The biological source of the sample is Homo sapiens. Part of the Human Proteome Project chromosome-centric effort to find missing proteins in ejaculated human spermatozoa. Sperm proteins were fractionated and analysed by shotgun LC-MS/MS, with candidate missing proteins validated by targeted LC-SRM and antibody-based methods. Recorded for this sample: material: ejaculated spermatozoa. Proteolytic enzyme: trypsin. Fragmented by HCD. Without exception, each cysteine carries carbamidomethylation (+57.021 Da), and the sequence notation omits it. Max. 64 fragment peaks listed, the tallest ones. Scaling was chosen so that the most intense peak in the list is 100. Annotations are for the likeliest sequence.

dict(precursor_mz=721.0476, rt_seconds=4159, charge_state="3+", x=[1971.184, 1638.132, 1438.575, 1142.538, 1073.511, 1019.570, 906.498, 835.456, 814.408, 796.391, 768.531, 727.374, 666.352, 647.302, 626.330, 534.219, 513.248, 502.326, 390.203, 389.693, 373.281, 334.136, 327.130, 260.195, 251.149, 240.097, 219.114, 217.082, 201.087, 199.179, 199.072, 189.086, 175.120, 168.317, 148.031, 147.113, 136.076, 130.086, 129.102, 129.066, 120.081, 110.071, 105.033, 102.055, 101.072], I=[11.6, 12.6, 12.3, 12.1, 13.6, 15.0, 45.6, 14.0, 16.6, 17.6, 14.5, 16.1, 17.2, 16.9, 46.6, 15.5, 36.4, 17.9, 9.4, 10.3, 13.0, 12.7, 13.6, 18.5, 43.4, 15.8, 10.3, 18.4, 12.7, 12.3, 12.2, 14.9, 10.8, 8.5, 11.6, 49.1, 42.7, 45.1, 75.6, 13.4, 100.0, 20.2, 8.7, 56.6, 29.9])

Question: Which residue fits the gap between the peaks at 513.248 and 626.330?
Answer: Between the peaks lies a gap of 113.082, matching leucine or isoleucine (L/I), for which the residue mass is 113.084.

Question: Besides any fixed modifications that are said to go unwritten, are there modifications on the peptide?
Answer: Yes, report deamidation on N3.

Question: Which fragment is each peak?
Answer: [(147.113, "y1 +K"), (260.195, "y2 +I"), (373.281, "y3 +L"), (502.326, "y4 +E"), (835.456, "y7 +DFA"), (906.498, "y8 +A"), (1019.570, "y9 +L"), (251.149, "b2 +HL"), (513.248, "b4 +N[Deamidated]F"), (626.330, "b5 +L"), (727.374, "b6 +T"), (814.408, "b7 +S"), (1142.538, "b10 +EQA"), (129.102, "y1-H2O"), (130.086, "y1-NH3"), (796.391, "b7-H2O"), (189.086, "TS internal"), (199.072, "SE-H2O internal"), (201.087, "AE internal"), (217.082, "SE internal"), (219.114, "FA internal"), (101.072, "Imm-Q"), (102.055, "Imm-E"), (110.071, "Imm-H"), (120.081, "Imm-F")]

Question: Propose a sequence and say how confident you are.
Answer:
- HLN[Deamidated]FLTSEQALADFAELIK [0.99]

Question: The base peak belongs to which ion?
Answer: At m/z 120.081 the ion is Imm-F, which denotes the immonium ion of phenylalanine.

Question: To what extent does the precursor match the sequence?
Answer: +4.9 ppm, based on a calculated m/z of 721.0440.

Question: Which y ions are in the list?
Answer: y1, y2, y3, y4, y7, y8 and y9.

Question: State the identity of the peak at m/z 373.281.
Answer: What appears at m/z 373.281 is y3, namely the last 3 residues (LIK), charge 1+.